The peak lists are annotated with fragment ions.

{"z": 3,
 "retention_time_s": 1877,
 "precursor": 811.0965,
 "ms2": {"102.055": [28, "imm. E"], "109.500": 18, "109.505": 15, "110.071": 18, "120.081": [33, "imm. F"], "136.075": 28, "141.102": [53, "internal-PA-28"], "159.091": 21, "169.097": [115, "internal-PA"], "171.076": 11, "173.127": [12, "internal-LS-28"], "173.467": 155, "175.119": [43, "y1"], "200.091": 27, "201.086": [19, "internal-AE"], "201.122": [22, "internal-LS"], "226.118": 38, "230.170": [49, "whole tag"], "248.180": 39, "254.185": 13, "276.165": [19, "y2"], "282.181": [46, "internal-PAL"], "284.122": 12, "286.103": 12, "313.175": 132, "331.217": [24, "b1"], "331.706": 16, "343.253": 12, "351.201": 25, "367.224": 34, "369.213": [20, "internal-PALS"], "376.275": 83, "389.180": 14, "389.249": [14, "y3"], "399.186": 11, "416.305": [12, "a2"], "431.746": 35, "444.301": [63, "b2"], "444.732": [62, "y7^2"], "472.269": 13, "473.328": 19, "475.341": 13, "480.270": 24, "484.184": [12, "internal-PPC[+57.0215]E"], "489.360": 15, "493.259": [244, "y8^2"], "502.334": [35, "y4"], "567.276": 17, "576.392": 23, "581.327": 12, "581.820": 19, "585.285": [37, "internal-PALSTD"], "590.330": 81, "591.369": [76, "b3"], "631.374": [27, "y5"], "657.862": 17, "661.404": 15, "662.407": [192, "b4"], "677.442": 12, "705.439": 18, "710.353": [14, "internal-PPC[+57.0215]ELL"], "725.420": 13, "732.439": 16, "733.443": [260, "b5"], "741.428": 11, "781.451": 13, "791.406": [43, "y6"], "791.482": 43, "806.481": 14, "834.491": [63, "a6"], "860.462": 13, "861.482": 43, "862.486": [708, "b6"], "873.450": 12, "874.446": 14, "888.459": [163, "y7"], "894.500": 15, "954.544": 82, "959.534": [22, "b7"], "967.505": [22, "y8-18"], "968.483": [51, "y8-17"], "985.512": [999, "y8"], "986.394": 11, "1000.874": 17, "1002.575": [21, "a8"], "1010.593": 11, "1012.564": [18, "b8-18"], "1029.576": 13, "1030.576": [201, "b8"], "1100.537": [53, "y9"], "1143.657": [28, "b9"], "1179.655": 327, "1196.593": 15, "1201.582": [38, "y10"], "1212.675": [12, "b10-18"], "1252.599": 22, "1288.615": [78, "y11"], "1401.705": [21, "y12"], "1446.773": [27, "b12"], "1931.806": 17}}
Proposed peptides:
1. [+229.1629]-TIFAAEPALSTDPPC[+57.0215]ELLTR (0.99)
Modified residues: a TMT 6/10/11-plex tag on the N-terminus and carbamidomethylation on C15
Theoretical neutral mass: 2430.2668 Da
Precursor mass error: +0.4 ppm
Matched intensity: 70%
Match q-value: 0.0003
Taxon: Chaetomium thermophilum
Stretches of unproven order: none

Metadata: The sample was prepared from Thermochaetoides thermophila. Mycelium ground in liquid nitrogen, phenol extraction, trypsin digestion, TMT-10plex labelling, high-pH reversed-phase fractionation; HILIC glycopeptide enrichment with PNGase F deglycosylation; nanoLC-MS/MS data-dependent acquisition on Orbitrap. Sample conditions: strain: CGMCC 3.17990; material: mycelium; medium: CCM medium; time: 3 days growth; temperature: 30, 50 and 55 °C mixed in one TMT set; fraction: 1. The enzyme used for digestion was trypsin. Instrument used: Q Exactive Plus. Fragmentation used: HCD.